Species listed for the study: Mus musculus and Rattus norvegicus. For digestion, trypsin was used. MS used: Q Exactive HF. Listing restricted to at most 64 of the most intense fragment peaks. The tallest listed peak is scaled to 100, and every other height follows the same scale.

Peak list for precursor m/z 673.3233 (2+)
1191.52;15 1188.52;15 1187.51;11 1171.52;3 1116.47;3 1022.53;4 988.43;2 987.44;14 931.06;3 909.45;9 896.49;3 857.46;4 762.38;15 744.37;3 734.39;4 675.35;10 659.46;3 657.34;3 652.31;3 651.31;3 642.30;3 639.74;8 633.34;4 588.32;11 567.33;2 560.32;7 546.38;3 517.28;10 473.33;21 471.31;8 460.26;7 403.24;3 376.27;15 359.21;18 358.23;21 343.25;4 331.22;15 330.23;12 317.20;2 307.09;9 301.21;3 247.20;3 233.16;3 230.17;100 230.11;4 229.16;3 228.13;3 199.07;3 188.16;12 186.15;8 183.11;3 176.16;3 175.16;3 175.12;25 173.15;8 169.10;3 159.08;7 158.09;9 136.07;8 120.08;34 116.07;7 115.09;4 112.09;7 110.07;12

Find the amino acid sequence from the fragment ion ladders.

Precursor m/z 673.3233, charge 2+, neutral mass 1344.632 Da.

Starting from a proton (1.007), the b series reads from the N-terminus:
b1 359.21: +358.20 = E with the terminal +229.16
b2 460.26: +101.05 = T
b3 517.28: +57.02 = G
b4 588.32: +71.04 = A
b5 675.35: +87.03 = S
b6 762.38: +87.03 = S
b7 909.45: +147.07 = F
b8 1022.53: +113.08 = L/I
b9 1171.52: +148.99 = C(+45.99)
MH+ less water exceeds the last b ion by 156.11, corresponding to R

The sequence assigned to this spectrum is (tmt)-ETGASSFLC(mmts)R, and its computed mass is 1344.637 Da. These steps cannot tell L from I.

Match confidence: near certain, 99%
Fragment annotation:
immonium R-NH3: 112.09
immonium F: 120.08
y1-NH3: 158.09
y1: 175.12
int. TGA: 230.11
whole tag: 230.17
y2-NH3: 307.09
a1: 331.22
b1: 359.21
b2: 460.26
b3: 517.28
a4: 560.32
b4: 588.32
b5-H2O: 657.34
b5: 675.35
a6: 734.39
b6-H2O: 744.37
b6: 762.38
b7: 909.45
y9: 987.44
b8: 1022.53
b9: 1171.52